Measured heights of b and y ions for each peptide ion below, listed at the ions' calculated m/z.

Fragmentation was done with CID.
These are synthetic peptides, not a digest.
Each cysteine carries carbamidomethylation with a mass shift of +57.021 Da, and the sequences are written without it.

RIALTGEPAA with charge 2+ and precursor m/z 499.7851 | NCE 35
picco 258.145 int. 629 [y3]
picco 341.230 int. 30 [b3]
picco 371.216 int. 20 [b7 2+]
picco 387.187 int. 20 [y4]
picco 419.743 int. 290 [b8 2+]
picco 444.209 int. 50 [y5]
picco 454.314 int. 210 [b4]
picco 455.261 int. 569 [b9 2+]
picco 545.257 int. 70 [y6]
picco 555.361 int. 80 [b5]
picco 612.383 int. 30 [b6]
picco 658.341 int. 20 [y7]
picco 741.425 int. 999 [b7]
picco 909.515 int. 20 [b9]

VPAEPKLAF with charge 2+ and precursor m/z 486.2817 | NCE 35
picco 166.086 int. 30 [y1]
picco 197.128 int. 40 [b2]
picco 237.123 int. 20 [y2]
picco 268.166 int. 10 [b3]
picco 397.208 int. 60 [b4]
picco 403.742 int. 40 [b8 2+]
picco 436.747 int. 999 [y8 2+]
picco 478.302 int. 10 [y4]
picco 575.355 int. 170 [y5]
picco 622.356 int. 10 [b6]
picco 704.398 int. 40 [y6]
picco 735.440 int. 20 [b7]
picco 775.435 int. 140 [y7]
picco 806.477 int. 40 [b8]
picco 872.488 int. 30 [y8]

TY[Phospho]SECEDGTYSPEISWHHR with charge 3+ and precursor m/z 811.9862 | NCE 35
picco 312.178 int. 30 [y2]
picco 318.162 int. 20 [y4 2+]
picco 345.085 int. 210 [b2]
picco 361.678 int. 30 [y5 2+]
picco 418.220 int. 30 [y6 2+]
picco 432.117 int. 40 [b3]
picco 449.237 int. 50 [y3]
picco 482.741 int. 20 [y7 2+]
picco 531.267 int. 160 [y8 2+]
picco 561.159 int. 60 [b4]
picco 574.783 int. 280 [y9 2+]
picco 635.316 int. 50 [y4]
picco 656.315 int. 130 [y10 2+]
picco 706.839 int. 30 [y11 2+]
picco 721.190 int. 50 [b5]
picco 722.348 int. 130 [y5]
picco 792.863 int. 260 [y13 2+]
picco 835.432 int. 40 [y6]
picco 850.232 int. 30 [b6]
picco 857.384 int. 170 [y14 2+]
picco 937.400 int. 350 [y15 2+]
picco 964.475 int. 20 [y7]
picco 965.259 int. 90 [b7]
picco 1001.921 int. 40 [y16 2+]
picco 1022.281 int. 10 [b8]
picco 1045.437 int. 999 [y17 2+]
picco 1061.528 int. 110 [y8]
picco 1123.329 int. 30 [b9]
picco 1130.420 int. 30 [b18 2+]
picco 1148.560 int. 50 [y9]
picco 1166.952 int. 10 [y18 2+]
picco 1286.392 int. 20 [b10]
picco 1311.623 int. 10 [y10]
picco 1373.424 int. 30 [b11]
picco 1469.692 int. 10 [y12]
picco 1470.477 int. 20 [b12]

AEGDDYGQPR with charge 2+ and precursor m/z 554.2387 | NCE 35
picco 175.119 int. 50 [y1]
picco 201.087 int. 260 [b2]
picco 258.108 int. 50 [b3]
picco 272.172 int. 589 [y2]
picco 368.175 int. 40 [y6 2+]
picco 373.135 int. 110 [b4]
picco 400.230 int. 140 [y3]
picco 425.688 int. 70 [y7 2+]
picco 454.199 int. 370 [y8 2+]
picco 457.252 int. 569 [y4]
picco 488.162 int. 260 [b5]
picco 518.720 int. 260 [y9 2+]
picco 620.315 int. 340 [y5]
picco 651.226 int. 230 [b6]
picco 708.247 int. 90 [b7]
picco 735.342 int. 250 [y6]
picco 836.306 int. 370 [b8]
picco 850.369 int. 100 [y7]
picco 907.390 int. 999 [y8]
picco 933.358 int. 10 [b9]

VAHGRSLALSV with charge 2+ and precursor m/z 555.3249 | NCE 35
picco 205.118 int. 130 [y2]
picco 308.172 int. 90 [b3]
picco 318.202 int. 40 [y3]
picco 361.209 int. 30 [b7 2+]
picco 389.239 int. 30 [y4]
picco 396.727 int. 290 [b8 2+]
picco 453.269 int. 929 [b9 2+]
picco 470.272 int. 969 [y9 2+]
picco 496.785 int. 999 [b10 2+]
picco 505.791 int. 250 [y10 2+]
picco 521.294 int. 20 [b5]
picco 608.326 int. 20 [b6]
picco 721.410 int. 130 [b7]
picco 745.457 int. 20 [y7]
picco 792.448 int. 220 [b8]
picco 802.478 int. 180 [y8]
picco 905.532 int. 260 [b9]
picco 939.537 int. 40 [y9]
picco 992.564 int. 20 [b10]